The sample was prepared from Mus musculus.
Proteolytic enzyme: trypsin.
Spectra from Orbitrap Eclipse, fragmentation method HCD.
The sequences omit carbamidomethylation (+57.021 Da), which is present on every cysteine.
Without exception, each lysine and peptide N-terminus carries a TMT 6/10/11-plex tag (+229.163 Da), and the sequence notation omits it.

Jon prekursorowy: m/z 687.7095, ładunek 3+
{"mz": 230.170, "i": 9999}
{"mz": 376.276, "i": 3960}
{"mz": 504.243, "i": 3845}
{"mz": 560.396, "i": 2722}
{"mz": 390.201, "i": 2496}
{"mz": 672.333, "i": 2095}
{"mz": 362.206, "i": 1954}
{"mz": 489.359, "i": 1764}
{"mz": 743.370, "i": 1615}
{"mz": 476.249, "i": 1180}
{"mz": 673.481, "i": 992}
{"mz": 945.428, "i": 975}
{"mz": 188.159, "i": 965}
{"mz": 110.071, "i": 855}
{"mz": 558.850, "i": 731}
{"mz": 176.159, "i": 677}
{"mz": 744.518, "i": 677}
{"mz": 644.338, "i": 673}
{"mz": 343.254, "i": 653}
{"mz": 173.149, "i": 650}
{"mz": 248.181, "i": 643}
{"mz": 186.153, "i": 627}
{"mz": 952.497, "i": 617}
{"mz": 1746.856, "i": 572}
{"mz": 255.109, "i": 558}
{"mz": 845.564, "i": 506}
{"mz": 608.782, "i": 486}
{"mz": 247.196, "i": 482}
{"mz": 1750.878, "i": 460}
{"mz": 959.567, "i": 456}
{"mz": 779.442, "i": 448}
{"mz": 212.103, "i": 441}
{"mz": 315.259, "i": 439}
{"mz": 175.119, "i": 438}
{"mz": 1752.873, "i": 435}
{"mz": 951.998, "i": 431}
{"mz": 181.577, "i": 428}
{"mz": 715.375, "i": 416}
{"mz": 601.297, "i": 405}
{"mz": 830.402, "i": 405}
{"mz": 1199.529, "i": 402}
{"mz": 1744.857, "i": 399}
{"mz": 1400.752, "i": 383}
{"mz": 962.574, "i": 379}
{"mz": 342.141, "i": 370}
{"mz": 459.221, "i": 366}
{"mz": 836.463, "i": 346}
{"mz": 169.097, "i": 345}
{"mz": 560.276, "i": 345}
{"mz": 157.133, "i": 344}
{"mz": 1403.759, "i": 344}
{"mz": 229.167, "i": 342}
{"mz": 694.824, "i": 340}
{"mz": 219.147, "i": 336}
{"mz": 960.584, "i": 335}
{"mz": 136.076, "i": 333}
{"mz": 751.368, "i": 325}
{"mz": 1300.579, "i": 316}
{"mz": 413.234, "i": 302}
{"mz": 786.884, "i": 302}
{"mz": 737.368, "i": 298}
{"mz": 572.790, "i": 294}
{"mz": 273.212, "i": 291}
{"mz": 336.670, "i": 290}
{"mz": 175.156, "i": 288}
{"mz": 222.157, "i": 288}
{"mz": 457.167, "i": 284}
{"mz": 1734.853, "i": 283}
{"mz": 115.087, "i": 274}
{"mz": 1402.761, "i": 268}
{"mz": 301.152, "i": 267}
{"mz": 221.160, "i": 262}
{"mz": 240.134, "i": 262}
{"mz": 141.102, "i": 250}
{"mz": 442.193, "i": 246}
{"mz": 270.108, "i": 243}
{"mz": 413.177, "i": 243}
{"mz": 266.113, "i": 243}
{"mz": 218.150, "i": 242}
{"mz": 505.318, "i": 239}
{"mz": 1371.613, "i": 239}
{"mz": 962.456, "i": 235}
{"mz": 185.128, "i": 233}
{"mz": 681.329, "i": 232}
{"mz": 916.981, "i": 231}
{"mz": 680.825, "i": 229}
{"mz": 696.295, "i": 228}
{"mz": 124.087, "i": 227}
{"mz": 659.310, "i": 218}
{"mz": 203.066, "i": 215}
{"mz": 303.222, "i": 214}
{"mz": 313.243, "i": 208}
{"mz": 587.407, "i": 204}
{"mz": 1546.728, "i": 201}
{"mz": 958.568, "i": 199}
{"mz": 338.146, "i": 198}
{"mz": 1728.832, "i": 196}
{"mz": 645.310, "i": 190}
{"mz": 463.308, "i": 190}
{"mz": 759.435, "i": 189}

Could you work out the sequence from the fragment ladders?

A precursor at m/z 687.7095 with charge 3+ means a neutral mass of 2060.107 Da.

y ions in order from the C-terminus, measured from water plus a proton (19.018):
y1 376.276: +357.258 = K(+229.16)
y2 489.359: +113.083 = L/I
y3 560.396: +71.037 = A
y4 673.481: +113.085 = L/I
y5 744.518: +71.037 = A
y6 845.564: +101.046 = T
y7 960.584: +115.020 = D
From the last y ion to the whole peptide (MH+): 1100.53 = residues left unassigned

For the b series, read from the N-terminus and start from a proton (1.007):
b1 390.201: +389.194 = C(+57.02) with the terminal +229.16
b2 504.243: +114.042 = N
b3 601.297: +97.054 = P
b4 672.333: +71.036 = A
b5 743.370: +71.037 = A
b6 830.402: +87.032 = S
b7 945.428: +115.026 = D

Across the two ladders, b 945.428 to the complement of y 960.584: 156.11 = R

So the match is CNPAASDRDTAIALK, and its mass works out to 2060.109 Da. Caveat: nothing in these steps tells L from I.

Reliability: 0.99
Fragment ions: 230.170 is intact tag | 376.276 is y(1) | 504.243 is b(2) | 560.396 is y(3) | 390.201 is b(1) | 672.333 is b(4) | 362.206 is a(1) | 489.359 is y(2) | 743.370 is b(5) | 476.249 is a(2) | 673.481 is y(4) | 945.428 is b(7) | 558.850 is y(8)²⁺ | 744.518 is y(5) | 644.338 is a(4) | 845.564 is y(6) | 608.782 is b(9)²⁺ | 779.442 is y(13)²⁺ | 212.103 is internal-NP | 715.375 is a(5) | 601.297 is b(3) | 830.402 is b(6) | 1199.529 is b(9)-NH3 | 836.463 is y(14)²⁺ | 169.097 is internal-PA | 157.133 is internal-AI-CO | 694.824 is b(11)²⁺ | 960.584 is y(7) | 751.368 is b(12)²⁺ | 1300.579 is b(10)-NH3 | 786.884 is b(13)²⁺ | 240.134 is internal-PAA | 141.102 is internal-PA-CO | 442.193 is internal-PAASD | 1371.613 is b(11)-NH3 | 185.128 is internal-AI | 659.310 is b(10)²⁺ | 203.066 is internal-SD